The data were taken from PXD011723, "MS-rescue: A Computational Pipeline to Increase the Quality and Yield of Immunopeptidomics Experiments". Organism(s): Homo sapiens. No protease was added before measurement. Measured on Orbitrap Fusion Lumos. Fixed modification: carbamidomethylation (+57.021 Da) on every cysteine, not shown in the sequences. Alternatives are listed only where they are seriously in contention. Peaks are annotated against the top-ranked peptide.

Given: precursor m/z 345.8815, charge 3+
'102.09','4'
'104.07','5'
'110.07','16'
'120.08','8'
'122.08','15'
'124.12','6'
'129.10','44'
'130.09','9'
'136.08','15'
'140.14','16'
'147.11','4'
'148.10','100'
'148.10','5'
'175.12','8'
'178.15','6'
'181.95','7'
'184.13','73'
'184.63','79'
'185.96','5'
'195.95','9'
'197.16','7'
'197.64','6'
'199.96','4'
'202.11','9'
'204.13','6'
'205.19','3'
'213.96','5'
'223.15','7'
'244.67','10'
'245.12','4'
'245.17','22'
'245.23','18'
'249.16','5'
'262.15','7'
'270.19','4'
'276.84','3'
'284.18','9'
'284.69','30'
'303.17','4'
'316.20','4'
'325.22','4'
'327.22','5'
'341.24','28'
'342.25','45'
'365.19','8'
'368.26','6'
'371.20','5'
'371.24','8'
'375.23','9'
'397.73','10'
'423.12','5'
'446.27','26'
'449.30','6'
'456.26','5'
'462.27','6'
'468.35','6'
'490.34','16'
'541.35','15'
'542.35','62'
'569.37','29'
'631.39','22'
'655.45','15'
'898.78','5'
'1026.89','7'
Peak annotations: 136.08 = imm. Y, 175.12 = y1, 245.12 = y2-17, 262.15 = y2, 316.20 = y6(2+), 375.23 = y3, 397.73 = y7(2+), 446.27 = y4, 462.27 = b4, 631.39 = y6
Possible sequences:
1. KLYGKALSR (confidence 90%)
Formula: C47H82N14O12
Calculated monoisotopic mass: 1034.6237 Da
Precursor mass error: -1.0 ppm
Bond coverage: 7 of 8
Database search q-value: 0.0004
Protein's organism: Homo sapiens
Observed mass: 1034.623 Da